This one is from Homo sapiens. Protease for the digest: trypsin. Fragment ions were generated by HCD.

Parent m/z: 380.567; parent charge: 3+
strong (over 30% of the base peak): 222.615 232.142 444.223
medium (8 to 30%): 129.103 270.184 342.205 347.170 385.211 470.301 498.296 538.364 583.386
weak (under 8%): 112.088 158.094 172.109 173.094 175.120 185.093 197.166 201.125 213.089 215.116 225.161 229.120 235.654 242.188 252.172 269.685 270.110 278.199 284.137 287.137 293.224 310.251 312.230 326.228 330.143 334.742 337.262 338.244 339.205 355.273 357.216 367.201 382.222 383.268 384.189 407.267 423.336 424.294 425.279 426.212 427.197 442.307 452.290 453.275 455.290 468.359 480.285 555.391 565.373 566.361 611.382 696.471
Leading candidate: LKIDLLPDGR
ID confidence: very high, 98%
Lower-ranked matches: none found
Modifications: none | Bonds covered: 8 of 9 | Measured neutral mass: 1138.679 Da | Residues the ladder does not order: L1-K2
Labelled peaks: 112.088 = imm R-NH3 | 158.094 = y1-NH3 | 175.120 = y1 | 185.093 = internal PD-CO | 201.125 = internal ID-CO | 213.089 = internal PD | 215.116 = y2-NH3 | 222.615 = y4^2 | 225.161 = b2-NH3 | 229.120 = internal ID | 232.142 = y2 | 235.654 = b4^2 | 242.188 = b2 | 270.110 = internal PDG | 330.143 = y3-NH3 | 337.262 = b3-H2O | 338.244 = b3-NH3 | 342.205 = internal IDL | 347.170 = y3 | 355.273 = b3 | 357.216 = internal KID | 426.212 = y4-H2O | 427.197 = y4-NH3 | 442.307 = a4 | 444.223 = y4 | 452.290 = b4-H2O | 453.275 = b4-NH3 | 455.290 = internal IDLL | 470.301 = b4 | 555.391 = a5 | 565.373 = b5-H2O | 566.361 = b5-NH3 | 583.386 = b5 | 696.471 = b6